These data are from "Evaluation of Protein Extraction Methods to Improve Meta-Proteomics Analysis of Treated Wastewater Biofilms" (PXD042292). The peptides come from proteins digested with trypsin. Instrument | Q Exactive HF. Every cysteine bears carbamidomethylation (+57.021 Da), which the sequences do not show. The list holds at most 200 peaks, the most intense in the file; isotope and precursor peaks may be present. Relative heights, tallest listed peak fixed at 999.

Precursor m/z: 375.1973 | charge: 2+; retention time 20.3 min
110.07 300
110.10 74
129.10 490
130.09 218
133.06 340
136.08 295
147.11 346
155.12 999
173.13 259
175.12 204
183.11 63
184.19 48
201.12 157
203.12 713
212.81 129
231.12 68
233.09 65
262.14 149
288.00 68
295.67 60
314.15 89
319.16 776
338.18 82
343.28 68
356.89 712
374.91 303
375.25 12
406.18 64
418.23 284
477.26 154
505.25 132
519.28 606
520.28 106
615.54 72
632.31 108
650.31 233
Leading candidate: VMTVGDK (99%)
Modified residues: none | Molecular formula: C31H56N8O11S | Mass error: +1.5 ppm | Share of listed intensity explained: 53% | Cleavages seen: 6 of 6 | Observed mass: 748.380 Da | Residues the ladder does not order: none
Assignments:
- y1-H2O+, 129.10
- y1-NH3+, 130.09
- y1+, 147.11
- TV-CO internal, 173.13
- TV-H2O internal, 183.11
- TV internal, 201.12
- a2+, 203.12
- b2+, 231.12
- MT internal, 233.09
- y2+, 262.14
- b3-H2O+, 314.15
- y3+, 319.16
- y4+, 418.23
- y5+, 519.28
- y5+ iso1, 520.28
- y6-H2O+, 632.31
- y6+, 650.31